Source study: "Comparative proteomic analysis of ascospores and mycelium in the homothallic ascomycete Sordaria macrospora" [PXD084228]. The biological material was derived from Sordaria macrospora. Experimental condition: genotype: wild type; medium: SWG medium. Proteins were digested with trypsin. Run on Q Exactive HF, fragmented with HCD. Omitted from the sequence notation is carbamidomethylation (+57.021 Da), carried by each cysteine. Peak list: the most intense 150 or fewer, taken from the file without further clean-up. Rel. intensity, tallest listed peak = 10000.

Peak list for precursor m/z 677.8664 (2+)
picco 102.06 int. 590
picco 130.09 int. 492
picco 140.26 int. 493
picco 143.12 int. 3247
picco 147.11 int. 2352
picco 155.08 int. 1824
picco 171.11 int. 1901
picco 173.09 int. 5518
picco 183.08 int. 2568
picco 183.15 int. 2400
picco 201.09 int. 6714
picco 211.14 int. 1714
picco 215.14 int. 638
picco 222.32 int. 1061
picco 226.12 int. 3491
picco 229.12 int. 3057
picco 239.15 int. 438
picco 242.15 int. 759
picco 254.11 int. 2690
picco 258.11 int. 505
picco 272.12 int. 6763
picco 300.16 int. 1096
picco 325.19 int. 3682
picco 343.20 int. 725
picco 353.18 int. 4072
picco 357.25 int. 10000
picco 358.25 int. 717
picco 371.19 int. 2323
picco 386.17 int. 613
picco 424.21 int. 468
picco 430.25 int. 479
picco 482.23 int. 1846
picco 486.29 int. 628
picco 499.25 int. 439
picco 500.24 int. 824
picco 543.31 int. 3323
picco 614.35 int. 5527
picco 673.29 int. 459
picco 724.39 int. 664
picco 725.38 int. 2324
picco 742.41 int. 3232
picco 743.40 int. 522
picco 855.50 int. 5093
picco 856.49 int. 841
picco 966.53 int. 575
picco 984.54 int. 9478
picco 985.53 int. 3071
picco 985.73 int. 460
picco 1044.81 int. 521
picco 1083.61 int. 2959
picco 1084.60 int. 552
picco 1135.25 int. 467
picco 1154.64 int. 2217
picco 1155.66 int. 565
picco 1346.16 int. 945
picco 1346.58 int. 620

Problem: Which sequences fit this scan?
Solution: EAAVEIQAGEPIK (prob. 0.99)

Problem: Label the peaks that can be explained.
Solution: a1+ (102.06), y1-NH3+ (130.09), internal-AV-CO (143.12), y1+ (147.11), internal-AV (171.11), a2+ (173.09), b2-H2O+ (183.08), internal-PI-CO (183.15), b2+ (201.09), internal-PI (211.14), internal-VE (229.12), internal-IQ (242.15), b3-H2O+ (254.11), internal-AGE (258.11), b3+ (272.12), internal-AVE (300.16), a4+ (343.20), b4-H2O+ (353.18), y3+ (357.25), y3+ isotope (358.25), b4+ (371.19), internal-QAGE (386.17), b5-H2O+ (482.23), y4+ (486.29), b5+ (500.24), y5+ (543.31), y6+ (614.35), y7-H2O+ (724.39), y7-NH3+ (725.38), y7+ (742.41), y8+ (855.50), y9-H2O+ (966.53), y9+ (984.54), y10+ (1083.61), y10+ isotope (1084.60), y11+ (1154.64)